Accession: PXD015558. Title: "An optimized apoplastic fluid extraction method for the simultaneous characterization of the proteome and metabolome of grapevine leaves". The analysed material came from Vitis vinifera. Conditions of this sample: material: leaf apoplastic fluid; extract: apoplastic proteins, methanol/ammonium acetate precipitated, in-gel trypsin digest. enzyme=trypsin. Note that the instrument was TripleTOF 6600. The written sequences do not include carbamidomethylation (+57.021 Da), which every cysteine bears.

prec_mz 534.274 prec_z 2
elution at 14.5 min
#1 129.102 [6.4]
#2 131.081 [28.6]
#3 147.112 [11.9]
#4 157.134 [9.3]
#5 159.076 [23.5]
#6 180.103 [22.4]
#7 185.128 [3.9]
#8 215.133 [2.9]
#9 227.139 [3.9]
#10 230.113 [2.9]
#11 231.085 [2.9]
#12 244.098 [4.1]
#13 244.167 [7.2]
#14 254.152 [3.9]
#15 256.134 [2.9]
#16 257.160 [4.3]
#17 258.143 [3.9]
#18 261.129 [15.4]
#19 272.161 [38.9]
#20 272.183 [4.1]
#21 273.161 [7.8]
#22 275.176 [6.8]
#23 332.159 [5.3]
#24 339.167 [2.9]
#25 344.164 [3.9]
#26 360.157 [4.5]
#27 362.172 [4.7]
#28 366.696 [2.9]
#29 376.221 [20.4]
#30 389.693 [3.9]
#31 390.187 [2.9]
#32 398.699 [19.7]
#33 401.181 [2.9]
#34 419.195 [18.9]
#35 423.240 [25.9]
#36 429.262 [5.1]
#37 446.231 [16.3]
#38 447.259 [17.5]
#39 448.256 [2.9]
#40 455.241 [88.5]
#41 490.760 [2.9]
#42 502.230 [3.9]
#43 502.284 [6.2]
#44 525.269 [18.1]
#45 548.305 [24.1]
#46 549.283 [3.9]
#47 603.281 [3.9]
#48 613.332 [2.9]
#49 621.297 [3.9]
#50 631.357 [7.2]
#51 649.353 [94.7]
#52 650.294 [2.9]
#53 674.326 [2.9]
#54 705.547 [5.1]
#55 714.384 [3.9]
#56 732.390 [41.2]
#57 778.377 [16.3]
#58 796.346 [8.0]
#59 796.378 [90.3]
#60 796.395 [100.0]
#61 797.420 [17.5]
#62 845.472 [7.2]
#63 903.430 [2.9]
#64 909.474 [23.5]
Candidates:
#1 SAIM[+15.9949]TTATQK, very strong, 99%
Mods: oxidation on M4
Calculated monoisotopic mass: 1066.5329 Da
Cleavages seen: 9 of 9
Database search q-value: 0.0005
Stretches of unproven order: none
Fragment annotation:
y1 +K 147.112
y2 +Q 275.176
y3 +T 376.221
y4 +A 447.259
y5 +T 548.305
y6 +T 649.353
y7 +M[+15.9949] 796.395
y7 2+ 398.699
y8 +I 909.474
y8 2+ 455.241
y9 2+ +A 490.760
b2 +SA 159.076
b3 +I 272.161
b4 +M[+15.9949] 419.195
b6 +TT 621.297
y1-H2O 129.102
y2-H2O 257.160
y2-NH3 258.143
y7-CH4SO 732.390
y7-H2O 778.377
y7-CH4SO 2+ 366.696
y7-H2O 2+ 389.693
y7-NH3 2+ 390.187
y8-CH4SO 845.472
y8-CH4SO 2+ 423.240
y8-H2O 2+ 446.231
b3-H2O 254.152
b4-H2O 401.181
b5-H2O 502.230
b6-H2O 603.281
b7-H2O 674.326
b9-H2O 903.430
a2 131.081
a3 244.167
p-CH4SO 2+ 502.284
p-H2O 2+ 525.269
int AI-CO 157.134
int AI 185.128
int TQ 230.113
int IM[+15.9949] 261.129
int IM[+15.9949]T-H2O 344.164
int IM[+15.9949]T 362.172
b3 isotope 273.161
y4 isotope 448.256